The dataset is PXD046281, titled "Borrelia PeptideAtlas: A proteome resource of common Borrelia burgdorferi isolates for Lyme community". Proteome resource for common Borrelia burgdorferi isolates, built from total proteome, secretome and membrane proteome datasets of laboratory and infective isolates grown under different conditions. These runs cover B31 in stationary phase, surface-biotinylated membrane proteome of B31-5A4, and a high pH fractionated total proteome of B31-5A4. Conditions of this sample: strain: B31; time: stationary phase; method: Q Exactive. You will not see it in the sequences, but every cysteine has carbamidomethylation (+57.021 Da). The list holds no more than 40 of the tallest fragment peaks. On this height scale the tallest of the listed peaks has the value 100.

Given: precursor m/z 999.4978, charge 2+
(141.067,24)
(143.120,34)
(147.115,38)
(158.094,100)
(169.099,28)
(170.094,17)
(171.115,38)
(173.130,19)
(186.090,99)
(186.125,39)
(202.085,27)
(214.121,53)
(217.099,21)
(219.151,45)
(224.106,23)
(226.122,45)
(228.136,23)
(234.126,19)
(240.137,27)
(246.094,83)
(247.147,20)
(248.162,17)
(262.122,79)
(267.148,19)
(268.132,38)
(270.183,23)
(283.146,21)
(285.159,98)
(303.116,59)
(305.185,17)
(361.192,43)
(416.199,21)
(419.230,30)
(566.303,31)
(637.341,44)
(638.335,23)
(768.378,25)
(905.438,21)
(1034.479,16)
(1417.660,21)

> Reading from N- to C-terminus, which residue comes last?
Lysine, i.e. K.

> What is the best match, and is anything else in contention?
(ac)-E(pyro)RGIAHYLEHMAFNGTK
Certainty: 0.99
Other contenders: n/a

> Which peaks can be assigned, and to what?
y1+ (147.115), y2+ (248.162), y3+ (305.185), y4+ (419.230), y5+ (566.303), y6+ (637.341), y6+ isotope (638.335), y7+ (768.378), y8+ (905.438), y9+ (1034.479)

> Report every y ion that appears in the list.
y1, y2, y3, y4, y5, y6, y7, y8 and y9.